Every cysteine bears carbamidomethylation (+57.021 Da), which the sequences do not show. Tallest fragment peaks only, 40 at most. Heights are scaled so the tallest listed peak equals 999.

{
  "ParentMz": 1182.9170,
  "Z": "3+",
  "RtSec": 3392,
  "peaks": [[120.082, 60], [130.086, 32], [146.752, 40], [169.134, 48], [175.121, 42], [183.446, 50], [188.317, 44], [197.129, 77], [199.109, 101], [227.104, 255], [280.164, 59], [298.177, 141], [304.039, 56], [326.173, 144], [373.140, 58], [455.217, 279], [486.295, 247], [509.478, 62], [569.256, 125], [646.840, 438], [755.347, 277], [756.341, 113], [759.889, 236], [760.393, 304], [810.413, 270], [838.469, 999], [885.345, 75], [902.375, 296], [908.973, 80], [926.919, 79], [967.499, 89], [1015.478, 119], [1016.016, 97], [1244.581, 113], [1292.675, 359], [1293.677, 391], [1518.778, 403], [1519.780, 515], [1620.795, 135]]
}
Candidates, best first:
1. Q(+0.98)TLENWMLQTLNEEPVTPEPEVEPPSAPELK (45%)
2. QTLENWMLQTLN(+0.98)EEPVTPEPEVEPPSAPELK (5%)
Positional isomers that this scan does not fully resolve.
Observed mass: 3545.729 Da
Annotation (best match): y8+ at 838.469, y14+ M+1 at 1519.780, y12++ at 646.840, y14+ at 1518.778, y12+ M+1 at 1293.677, y12+ at 1292.675, y14++ M+1 at 760.393, b4-H2O+ at 455.217, y15++ at 810.413, int EP at 227.104, y4+ at 486.295, y14++ at 759.889, b3-H2O+ at 326.173, int PVT at 298.177, b5-H2O+ at 569.256, int TP at 199.109, int PV at 197.129, int PVT-H2O at 280.164, int PV-CO at 169.134, y1-NH3+ at 130.086

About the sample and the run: The sample was prepared from Homo sapiens. Fragmented using HCD.